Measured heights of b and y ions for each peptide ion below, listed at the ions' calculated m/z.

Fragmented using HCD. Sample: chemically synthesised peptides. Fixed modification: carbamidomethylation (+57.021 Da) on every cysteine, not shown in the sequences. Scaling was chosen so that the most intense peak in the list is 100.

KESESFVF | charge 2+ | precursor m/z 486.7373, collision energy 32
166.086  100 <y1>; 258.145  7 <b2>; 265.155  12 <y2>; 345.177  6 <b3>; 474.219  6 <b4>; 561.251  18 <b5>; 708.320  58 <b6>; 807.388  25 <b7>

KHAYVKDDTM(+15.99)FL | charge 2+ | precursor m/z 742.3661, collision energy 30
132.102  13 <y1>; 266.161  49 <b2>; 279.170  40 <y2>; 337.198  16 <b3>; 426.206  10 <y3>; 500.262  27 <b4>; 599.330  31 <b5>; 603.285  30 <b10 2+>;
676.819  42 <b11 2+>; 678.319  100 <y11 2+>; 885.402  15 <y7>; 957.479  20 <b8>; 984.471  15 <y8>; 1147.534  19 <y9>; 1218.571  48 <y10>

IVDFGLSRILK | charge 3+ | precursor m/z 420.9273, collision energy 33
147.113  18 <y1>; 213.160  10 <b2>; 260.197  7 <y2>; 328.187  2 <b3>; 365.253  3 <y6 2+>; 373.281  2 <y3>; 393.763  11 <y7 2+>; 467.298  30 <y8 2+>;
524.811  18 <y9 2+>; 529.382  4 <y4>; 574.345  7 <y10 2+>; 616.414  39 <y5>; 729.498  17 <y6>; 786.520  100 <y7>; 888.494  4 <b8>; 933.588  19 <y8>;
1001.578  2 <b9>; 1048.615  13 <y9>

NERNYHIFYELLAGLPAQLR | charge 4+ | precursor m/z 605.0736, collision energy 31
175.119  5 <y1>; 288.203  1 <y2>; 292.679  46 <y5 2+>; 407.683  5 <b6 2+>; 416.262  7 <y3>; 464.225  7 <b7 2+>; 487.299  13 <y4>; 537.759  10 <b8 2+>;
584.352  100 <y5>; 619.291  11 <b9 2+>; 677.300  1 <b5>; 683.812  74 <b10 2+>; 697.436  2 <y6>; 740.354  64 <b11 2+>; 754.457  11 <y7>; 796.896  16 <b12 2+>;
814.359  4 <b6>; 825.494  6 <y8>; 832.415  7 <b13 2+>; 860.926  12 <b14 2+>; 927.443  8 <b7>; 1074.512  3 <b8>